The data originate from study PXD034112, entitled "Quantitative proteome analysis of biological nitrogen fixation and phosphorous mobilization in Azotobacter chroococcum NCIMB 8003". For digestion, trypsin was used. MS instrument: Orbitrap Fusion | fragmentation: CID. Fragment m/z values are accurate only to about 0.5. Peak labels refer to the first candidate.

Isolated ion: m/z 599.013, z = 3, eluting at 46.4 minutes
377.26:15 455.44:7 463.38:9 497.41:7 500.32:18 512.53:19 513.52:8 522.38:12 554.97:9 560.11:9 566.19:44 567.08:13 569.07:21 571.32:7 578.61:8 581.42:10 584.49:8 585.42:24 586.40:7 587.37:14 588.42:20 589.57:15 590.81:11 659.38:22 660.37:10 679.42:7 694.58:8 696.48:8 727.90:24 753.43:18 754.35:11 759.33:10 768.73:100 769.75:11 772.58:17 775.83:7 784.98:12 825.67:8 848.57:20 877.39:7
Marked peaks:
ion	m/z
y5	588.42
y6	659.38
y7	772.58
y8²⁺	455.44
y13²⁺	696.48
y15²⁺	768.73
y16²⁺	848.57
y16³⁺	566.19
b11²⁺	569.07
y5-NH3	571.32
y6 iso1	660.37
Proposed sequence: VC[Carbamidomethyl]GSGLKALHLATQAIR
Probability correct: 99%
Modified residues: carbamidomethylation on C2; Molecular formula: C77H135N25O22S; Monoisotopic mass: 1793.9934 Da; Share of listed intensity explained: 45%; Bonds covered: 7 of 16; Measured neutral mass: 1794.017 Da